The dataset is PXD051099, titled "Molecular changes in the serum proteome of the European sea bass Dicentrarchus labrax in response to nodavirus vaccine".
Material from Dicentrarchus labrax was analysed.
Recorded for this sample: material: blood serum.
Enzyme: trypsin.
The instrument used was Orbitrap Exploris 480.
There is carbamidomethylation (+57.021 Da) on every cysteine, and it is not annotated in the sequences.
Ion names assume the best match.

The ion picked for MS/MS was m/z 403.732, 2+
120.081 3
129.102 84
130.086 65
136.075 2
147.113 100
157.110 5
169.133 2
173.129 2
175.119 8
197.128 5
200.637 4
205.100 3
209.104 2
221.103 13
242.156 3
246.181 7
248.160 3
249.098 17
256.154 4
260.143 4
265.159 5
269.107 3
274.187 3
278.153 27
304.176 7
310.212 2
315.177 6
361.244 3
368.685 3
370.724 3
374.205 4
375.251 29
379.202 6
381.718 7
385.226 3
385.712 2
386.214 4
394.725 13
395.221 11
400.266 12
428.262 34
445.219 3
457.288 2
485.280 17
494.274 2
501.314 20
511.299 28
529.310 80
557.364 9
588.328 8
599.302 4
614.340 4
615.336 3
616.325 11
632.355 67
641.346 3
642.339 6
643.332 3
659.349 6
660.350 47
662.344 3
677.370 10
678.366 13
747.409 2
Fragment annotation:
129.102 → y1-H2O
130.086 → y1-NH3
147.113 → y1
256.154 → b5-H2O++
260.143 → y2-H2O
265.159 → b5++
278.153 → y2
315.177 → b3
379.202 → y3
394.725 → prec-H2O++
395.221 → prec-NH3++
400.266 → a4
428.262 → b4
501.314 → a5
511.299 → b5-H2O
529.310 → b5
632.355 → a6
642.339 → b6-H2O
660.350 → b6
Peptide call: RGTITMK
Est. probability: 80%
Alternatives: other, 20%
Precursor neutral mass: 805.449 Da